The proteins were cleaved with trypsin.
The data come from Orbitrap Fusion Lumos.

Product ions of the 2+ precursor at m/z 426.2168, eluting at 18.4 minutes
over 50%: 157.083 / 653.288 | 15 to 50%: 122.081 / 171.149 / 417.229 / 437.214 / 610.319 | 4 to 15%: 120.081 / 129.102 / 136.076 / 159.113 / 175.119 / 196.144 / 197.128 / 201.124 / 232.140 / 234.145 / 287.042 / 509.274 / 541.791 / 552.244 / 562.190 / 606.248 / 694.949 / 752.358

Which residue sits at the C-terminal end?
That is arginine (R).

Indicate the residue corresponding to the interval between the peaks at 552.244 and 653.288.
The residue mass of threonine (T) is 101.048, which matches the gap of 101.044.

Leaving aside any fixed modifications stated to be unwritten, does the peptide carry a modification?
No, nothing to report.

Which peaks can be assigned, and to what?
120.08 -> imm F; 171.15 -> a2; 175.12 -> y1; 201.12 -> int. VT; 437.21 -> y3; 552.24 -> y4; 653.29 -> y5; 752.36 -> y6

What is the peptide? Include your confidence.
{"VVTDFDR": "confident"}

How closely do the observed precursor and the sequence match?
That is an error of +0.7 ppm, since the calculated m/z is 426.2165.

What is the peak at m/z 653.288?
It is y5 at m/z 653.288: the last 5 residues (TDFDR), charge 1+.